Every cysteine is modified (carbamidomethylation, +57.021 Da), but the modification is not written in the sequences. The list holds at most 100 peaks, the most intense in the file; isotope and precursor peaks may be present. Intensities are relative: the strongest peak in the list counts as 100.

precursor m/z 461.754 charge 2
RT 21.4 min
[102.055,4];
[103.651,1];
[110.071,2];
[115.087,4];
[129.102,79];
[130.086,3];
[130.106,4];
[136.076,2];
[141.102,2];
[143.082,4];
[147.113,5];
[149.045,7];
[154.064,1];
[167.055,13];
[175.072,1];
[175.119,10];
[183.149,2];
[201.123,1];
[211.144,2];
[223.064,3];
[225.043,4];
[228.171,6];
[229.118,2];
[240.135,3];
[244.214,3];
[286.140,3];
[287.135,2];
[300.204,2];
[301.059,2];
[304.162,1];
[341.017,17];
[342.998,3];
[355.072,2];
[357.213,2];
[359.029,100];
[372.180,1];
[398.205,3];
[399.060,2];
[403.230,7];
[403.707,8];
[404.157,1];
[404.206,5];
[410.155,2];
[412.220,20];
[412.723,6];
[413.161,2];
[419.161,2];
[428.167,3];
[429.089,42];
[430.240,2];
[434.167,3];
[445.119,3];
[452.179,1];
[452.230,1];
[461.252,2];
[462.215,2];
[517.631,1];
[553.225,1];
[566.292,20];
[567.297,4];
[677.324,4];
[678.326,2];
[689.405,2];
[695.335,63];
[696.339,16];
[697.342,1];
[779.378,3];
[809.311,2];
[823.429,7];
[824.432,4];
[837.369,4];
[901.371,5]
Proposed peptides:
1. VKEYVER (confidence 0.99)
Mods: none
Calculated monoisotopic mass: 921.4920 Da
Intensity explained: 35%
Taxon: Entamoeba histolytica
Observed mass: 921.493 Da
Residues the ladder does not order: none
Fragment ions: 102.055 Imm-E; 136.076 Imm-Y; 175.119 y1; 211.144 b2-NH3; 228.171 b2; 287.135 y2-NH3; 304.162 y2; 357.213 b3; 403.230 y3; 403.707 y6-NH3 2+; 404.206 y6-NH3 2+ isotope; 412.220 y6 2+; 412.723 y6 2+ isotope; 566.292 y4; 567.297 y4 isotope; 677.324 y5-H2O; 678.326 y5-H2O isotope; 695.335 y5; 696.339 y5 isotope; 697.342 y5 2nd isotope; 823.429 y6; 824.432 y6 isotope

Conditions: Taxonomy: Entamoeba histolytica HM-1:IMSS. The sample: strain: HM-1:IMSS; material: trophozoites; genotype: empty vector (pEhEx-HA mock); treatment: DSP crosslinking; medium: BIS medium; extract: anti-HA co-immunoprecipitation eluate. enzyme=trypsin. Spectrometer: Orbitrap Fusion Lumos.